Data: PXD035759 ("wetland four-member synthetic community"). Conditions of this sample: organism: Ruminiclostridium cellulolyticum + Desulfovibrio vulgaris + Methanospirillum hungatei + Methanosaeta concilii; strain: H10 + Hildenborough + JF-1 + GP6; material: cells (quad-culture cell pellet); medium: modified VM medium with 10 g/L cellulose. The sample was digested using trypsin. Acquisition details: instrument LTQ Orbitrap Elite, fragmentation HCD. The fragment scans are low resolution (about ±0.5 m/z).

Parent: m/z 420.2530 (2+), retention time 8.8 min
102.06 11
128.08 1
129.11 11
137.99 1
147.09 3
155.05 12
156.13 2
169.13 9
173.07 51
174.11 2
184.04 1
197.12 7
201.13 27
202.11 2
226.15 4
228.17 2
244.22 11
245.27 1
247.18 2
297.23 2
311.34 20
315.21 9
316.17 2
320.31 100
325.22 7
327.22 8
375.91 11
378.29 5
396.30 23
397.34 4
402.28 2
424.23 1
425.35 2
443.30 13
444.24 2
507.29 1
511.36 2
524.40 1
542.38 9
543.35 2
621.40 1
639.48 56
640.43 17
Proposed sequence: AEPVKAPK, 99%
Modifications: none; Theoretical neutral mass: 838.4913 Da; Precursor mass error: +0.2 ppm; Backbone bonds with an ion: 6 of 7; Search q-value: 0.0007
Peaks accounted for:
mz,ion
129.11,y1-H2O
147.09,y1
173.07,a2
201.13,b2
226.15,y2-H2O
244.22,y2
315.21,y3
320.31,y6^2
375.91,y7-H2O^2
425.35,y4-H2O
443.30,y4
444.24,y4+i
542.38,y5
543.35,y5+i
639.48,y6
640.43,y6+i